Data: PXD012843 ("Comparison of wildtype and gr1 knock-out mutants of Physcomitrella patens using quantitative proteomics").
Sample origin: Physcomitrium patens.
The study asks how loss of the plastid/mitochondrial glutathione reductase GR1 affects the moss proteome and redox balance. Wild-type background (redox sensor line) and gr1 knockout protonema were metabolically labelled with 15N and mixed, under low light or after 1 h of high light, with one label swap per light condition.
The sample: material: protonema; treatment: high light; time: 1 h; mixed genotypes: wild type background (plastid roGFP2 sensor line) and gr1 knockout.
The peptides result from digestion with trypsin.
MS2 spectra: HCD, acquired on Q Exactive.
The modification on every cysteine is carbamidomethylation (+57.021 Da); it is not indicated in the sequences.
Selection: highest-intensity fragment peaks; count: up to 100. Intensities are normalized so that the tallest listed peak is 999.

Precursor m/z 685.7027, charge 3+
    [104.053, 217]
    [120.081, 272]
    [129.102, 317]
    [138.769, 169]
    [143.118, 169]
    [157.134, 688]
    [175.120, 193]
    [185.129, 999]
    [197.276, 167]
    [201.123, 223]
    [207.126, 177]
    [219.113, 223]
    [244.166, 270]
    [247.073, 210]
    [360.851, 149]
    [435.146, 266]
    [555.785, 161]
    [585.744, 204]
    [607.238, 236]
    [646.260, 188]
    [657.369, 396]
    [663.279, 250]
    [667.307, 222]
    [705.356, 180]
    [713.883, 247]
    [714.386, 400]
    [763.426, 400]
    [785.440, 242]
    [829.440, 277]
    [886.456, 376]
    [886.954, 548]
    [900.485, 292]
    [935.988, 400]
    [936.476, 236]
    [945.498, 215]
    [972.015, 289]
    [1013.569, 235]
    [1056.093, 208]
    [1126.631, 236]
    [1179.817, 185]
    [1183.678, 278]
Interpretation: IAVDMVNEGLIDKPTAVNR, probability 99%
Elemental formula: C88H151N25O29S; Theoretical neutral mass: 2054.0830 Da; Error: +1.6 ppm; Share of listed intensity explained: 51%; Backbone bonds with an ion: 9 of 18; Protein match: pyruvate, phosphate dikinase (LOC112282274, A0A2K1KKP9); Organism: Physcomitrium patens; Precursor neutral mass: 2054.086 Da; Residues the ladder does not order: I1-A2, D4-M5, N7-E8, G9-L10, D12-K13, P14-N18
Peak assignments:
104.053	imm. M
157.134	a2
175.120	y1
185.129	b2
247.073	internal-DM
657.369	y6
713.883	y13++
714.386	y13++ isotope
763.426	y14++
886.456	y16++
886.954	y16++ isotope
900.485	y8
935.988	y17++
1013.569	y9
1183.678	y11